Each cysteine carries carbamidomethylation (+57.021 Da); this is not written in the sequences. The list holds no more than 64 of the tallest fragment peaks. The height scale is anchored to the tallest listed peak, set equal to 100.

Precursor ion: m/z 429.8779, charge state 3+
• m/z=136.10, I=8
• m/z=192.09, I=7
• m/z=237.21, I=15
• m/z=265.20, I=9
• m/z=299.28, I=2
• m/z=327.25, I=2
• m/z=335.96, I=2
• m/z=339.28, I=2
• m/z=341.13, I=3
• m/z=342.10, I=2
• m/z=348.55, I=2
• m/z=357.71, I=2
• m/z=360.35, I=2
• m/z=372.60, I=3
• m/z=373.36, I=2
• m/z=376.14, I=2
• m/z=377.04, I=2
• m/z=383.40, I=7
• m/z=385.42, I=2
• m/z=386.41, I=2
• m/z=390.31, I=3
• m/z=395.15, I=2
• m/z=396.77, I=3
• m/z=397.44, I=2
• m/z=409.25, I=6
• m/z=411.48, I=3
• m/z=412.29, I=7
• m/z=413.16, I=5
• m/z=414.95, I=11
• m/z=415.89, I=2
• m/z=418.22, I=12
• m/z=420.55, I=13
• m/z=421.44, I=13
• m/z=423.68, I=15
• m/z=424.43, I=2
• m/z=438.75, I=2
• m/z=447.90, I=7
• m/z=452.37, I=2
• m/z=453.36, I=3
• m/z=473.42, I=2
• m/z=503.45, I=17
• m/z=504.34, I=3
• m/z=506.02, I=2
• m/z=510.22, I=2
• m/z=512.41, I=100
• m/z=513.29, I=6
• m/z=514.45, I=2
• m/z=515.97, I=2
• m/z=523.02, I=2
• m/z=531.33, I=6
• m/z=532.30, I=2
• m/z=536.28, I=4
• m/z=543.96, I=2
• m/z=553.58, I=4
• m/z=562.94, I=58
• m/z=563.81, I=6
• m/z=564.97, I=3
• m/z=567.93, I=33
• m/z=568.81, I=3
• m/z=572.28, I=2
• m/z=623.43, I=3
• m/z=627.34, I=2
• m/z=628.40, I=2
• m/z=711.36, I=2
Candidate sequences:
#1 YTEEYELGRK (99%)
Mods: none; Formula: C57H86N14O20; Precursor error: -1.9 ppm; Matched intensity: 49%; Order not shown by the fragments: Y5-E6, G8-K10
Assigned peaks:
512.41 → y8^2
562.94 → y9^2
503.45 → y8-H2O^2
237.21 → a2 or y4^2
265.20 → b2
136.10 → imm. Y
447.90 → y7^2
383.40 → y6^2
360.35 → y3
473.42 → y4

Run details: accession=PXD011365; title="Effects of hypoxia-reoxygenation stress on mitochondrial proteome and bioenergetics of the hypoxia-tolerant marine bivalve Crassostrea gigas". Source species: Magallana gigas. The peptides result from digestion with trypsin. Fragment tolerance: 0.5 m/z.